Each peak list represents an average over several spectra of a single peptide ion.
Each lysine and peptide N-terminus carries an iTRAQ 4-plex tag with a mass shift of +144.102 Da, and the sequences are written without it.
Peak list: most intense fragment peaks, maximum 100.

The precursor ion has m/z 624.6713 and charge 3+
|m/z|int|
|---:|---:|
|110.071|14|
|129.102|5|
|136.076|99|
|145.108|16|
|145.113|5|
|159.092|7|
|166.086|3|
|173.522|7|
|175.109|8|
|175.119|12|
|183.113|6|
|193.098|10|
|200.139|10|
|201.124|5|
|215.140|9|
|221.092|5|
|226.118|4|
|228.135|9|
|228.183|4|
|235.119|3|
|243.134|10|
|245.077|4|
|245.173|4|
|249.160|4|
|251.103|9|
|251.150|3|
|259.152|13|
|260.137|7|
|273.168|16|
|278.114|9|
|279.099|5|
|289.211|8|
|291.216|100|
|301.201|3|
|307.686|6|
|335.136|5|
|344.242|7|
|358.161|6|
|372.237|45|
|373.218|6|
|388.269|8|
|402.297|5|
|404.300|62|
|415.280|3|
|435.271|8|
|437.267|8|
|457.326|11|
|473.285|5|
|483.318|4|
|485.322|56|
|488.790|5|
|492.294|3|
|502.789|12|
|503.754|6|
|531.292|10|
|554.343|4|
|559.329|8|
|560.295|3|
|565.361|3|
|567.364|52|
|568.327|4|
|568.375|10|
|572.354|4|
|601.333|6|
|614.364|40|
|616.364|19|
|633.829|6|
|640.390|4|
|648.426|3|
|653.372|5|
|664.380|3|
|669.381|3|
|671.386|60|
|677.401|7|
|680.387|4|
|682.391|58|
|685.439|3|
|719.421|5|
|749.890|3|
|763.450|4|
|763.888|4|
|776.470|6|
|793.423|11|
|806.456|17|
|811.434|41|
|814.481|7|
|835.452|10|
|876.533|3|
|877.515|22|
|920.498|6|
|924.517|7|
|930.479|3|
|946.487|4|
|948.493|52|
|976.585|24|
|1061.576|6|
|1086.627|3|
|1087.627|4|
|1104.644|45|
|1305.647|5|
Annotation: 291.216 -> y1 | 136.076 -> imm Y | 404.300 -> y2 | 671.386 -> b5 | 682.391 -> y4 | 485.322 -> b3 | 567.364 -> y3 | 948.493 -> b7 | 372.237 -> b2 | 811.434 -> y5 | 614.364 -> b4 | 145.108 -> tag ion | 259.152 -> b1 | 457.326 -> a3 | 793.423 -> y5-H2O | 568.375 -> y3 13C | 193.098 -> GY-CO internal | 200.139 -> NL-CO internal | 243.134 -> IE internal | 251.103 -> DY-CO internal | 215.140 -> IE-CO internal | 278.114 -> YN internal | 228.135 -> NL internal | 344.242 -> a2 | 924.517 -> y6 | 1061.576 -> b8 | 358.161 -> LED internal | 920.498 -> a7 | 335.136 -> GYN internal | 1305.647 -> b10 | 279.099 -> DY internal | 653.372 -> b5-H2O | 221.092 -> GY internal | 245.077 -> ED internal | 664.380 -> y4-H2O | 930.479 -> b7-H2O
First choice: NLIEGYNLEDYIK 0.99
Calculated mass: 1870.9920 Da | Matched intensity: 65% | Bond coverage: 11 of 12 | Residues whose order the peaks leave open: Y6-N7

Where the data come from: The sample was sourced from Plasmodium falciparum. MS/MS fragmentation: HCD.